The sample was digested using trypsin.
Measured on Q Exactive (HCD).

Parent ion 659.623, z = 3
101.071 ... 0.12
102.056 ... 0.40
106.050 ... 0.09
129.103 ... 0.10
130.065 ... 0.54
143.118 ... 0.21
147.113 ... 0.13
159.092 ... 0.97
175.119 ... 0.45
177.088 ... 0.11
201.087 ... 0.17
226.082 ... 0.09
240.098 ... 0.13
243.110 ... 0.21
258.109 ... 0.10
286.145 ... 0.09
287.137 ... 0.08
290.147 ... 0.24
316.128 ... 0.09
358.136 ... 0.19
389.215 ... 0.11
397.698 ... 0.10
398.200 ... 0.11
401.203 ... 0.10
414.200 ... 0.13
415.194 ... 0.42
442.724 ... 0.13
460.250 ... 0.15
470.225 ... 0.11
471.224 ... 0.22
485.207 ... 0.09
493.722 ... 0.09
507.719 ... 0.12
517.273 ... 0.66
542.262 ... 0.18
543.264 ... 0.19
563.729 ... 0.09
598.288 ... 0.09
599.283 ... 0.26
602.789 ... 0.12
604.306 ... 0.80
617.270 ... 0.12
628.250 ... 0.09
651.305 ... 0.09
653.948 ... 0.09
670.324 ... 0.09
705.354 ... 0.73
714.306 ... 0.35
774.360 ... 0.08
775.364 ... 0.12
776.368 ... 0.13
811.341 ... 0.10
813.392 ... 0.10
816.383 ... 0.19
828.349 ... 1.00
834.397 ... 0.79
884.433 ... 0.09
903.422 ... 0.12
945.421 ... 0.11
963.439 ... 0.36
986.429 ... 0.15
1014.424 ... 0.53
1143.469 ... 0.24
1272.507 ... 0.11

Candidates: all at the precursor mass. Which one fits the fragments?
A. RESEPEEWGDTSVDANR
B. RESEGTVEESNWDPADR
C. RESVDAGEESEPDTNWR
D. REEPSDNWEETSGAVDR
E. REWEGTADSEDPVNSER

Option D: REEPSDNWEETSGAVDR. The number of matched b and y ions is 2 for A, 3 for B, 1 for C, 17 for D and 4 for E.

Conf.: very strong, 99%
Ion assignments:
ion	m/z
y1	175.119
y2	290.147
y3	389.215
y4	460.250
y5	517.273
y6	604.306
y7	705.354
y8	834.397
y9	963.439
b3	415.194
b5	599.283
b6	714.306
b7	828.349
b8	1014.424
b8++	507.719
b9	1143.469
b10	1272.507
y8-H2O	816.383
y9-H2O	945.421
b9-NH3++	563.729
b10-NH3++	628.250
a8	986.429
parent-NH3+++	653.948
internal WE	316.128
imm(E)	102.056
imm(W)	159.092